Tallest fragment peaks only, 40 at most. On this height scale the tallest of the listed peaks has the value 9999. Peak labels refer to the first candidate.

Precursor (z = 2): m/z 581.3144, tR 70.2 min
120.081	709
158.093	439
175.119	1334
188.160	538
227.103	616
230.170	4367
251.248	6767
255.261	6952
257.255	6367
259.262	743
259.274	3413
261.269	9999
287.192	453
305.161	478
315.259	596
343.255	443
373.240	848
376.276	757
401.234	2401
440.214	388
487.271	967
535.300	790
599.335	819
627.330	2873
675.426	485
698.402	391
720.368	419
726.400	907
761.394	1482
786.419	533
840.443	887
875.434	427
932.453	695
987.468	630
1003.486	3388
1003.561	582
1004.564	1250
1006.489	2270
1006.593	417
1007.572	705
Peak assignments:
* 175.119 = y1
* 535.300 = y4
* 761.394 = y6
* 875.434 = y7
* 287.192 = b1
* 401.234 = b2
* 627.330 = b4
* 726.400 = b5
* 840.443 = b6
* 158.093 = y1-NH3
* 305.161 = y2-NH3
* 373.240 = a2
* 599.335 = a4
* 698.402 = a5
* 440.214 = int(NPEV)
* 120.081 = imm. F
* 230.170 = intact tag
Candidate: [TMT6plex]-GNPEVNFR (0.99)
Explained intensity: 29%; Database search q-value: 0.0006; Taxon: Mytilus galloprovincialis; Observed mass: 1160.614 Da

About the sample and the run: The sample originates from Mytilus galloprovincialis. Experimental condition: run type: fraction series; material: gills; mixed conditions: control, solvent control (acetone) and TDCPP 10 µg/L at 7 and 28 days; extract: high pH reversed-phase peptide fraction; fraction: fraction 3. Proteolysis: trypsin. Analysis was carried out on LTQ Orbitrap Elite.